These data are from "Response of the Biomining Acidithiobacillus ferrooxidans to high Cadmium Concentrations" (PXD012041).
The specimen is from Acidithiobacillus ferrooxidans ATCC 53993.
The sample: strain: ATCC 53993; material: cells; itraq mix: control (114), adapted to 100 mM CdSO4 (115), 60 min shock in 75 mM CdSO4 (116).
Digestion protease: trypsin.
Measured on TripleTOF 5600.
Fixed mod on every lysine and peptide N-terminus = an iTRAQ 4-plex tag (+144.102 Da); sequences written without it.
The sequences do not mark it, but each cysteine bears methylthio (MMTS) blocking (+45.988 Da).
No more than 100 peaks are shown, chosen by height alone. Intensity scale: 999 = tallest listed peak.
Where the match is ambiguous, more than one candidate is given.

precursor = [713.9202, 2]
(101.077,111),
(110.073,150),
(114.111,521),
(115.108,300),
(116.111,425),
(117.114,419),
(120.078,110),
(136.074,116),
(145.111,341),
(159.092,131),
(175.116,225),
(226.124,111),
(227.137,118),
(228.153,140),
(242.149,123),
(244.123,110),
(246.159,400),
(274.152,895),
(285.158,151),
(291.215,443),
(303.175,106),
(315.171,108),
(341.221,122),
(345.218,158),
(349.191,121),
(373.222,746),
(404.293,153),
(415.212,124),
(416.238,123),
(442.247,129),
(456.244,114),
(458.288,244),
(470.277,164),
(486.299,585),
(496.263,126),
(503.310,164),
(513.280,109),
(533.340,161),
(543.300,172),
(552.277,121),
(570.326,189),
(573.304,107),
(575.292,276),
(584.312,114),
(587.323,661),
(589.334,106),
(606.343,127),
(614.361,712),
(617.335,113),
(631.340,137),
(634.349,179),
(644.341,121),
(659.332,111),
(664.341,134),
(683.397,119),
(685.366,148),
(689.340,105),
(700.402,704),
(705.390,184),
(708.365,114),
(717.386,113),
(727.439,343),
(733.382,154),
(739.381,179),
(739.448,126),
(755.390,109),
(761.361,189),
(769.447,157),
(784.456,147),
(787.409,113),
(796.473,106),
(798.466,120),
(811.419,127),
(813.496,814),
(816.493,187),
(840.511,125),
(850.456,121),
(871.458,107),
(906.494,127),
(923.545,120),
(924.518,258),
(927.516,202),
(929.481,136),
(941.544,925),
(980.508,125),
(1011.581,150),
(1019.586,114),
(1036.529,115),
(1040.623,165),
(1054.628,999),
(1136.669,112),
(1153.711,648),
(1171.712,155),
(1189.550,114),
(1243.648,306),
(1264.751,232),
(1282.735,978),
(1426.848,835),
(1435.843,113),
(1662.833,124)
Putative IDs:
#1 EVLQLLGNLQR (99%)
Modified residues: only the fixed ones
Precursor error: -11.7 ppm
Cleavages seen: 9 of 10
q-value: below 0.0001
Stretches of unproven order: G7-N8
Annotated peaks: tag reporter = 114.111, tag reporter = 115.108, tag reporter = 116.111, tag reporter = 117.114, y1 = 175.116, int. LQ = 242.149, a1 = 246.159, b1 = 274.152, y2 = 303.175, a2 = 345.218, b2 = 373.222, b3 = 486.299, y4-NH3 = 513.280, y5 = 587.323, b4 = 614.361, y6 = 700.402, b5 = 727.439, y7-NH3 = 796.473, y7 = 813.496, b6 = 840.511, y8-NH3 = 924.518, y8 = 941.544, b8 = 1011.581, y9 = 1054.628, y10-NH3 = 1136.669, y10 = 1153.711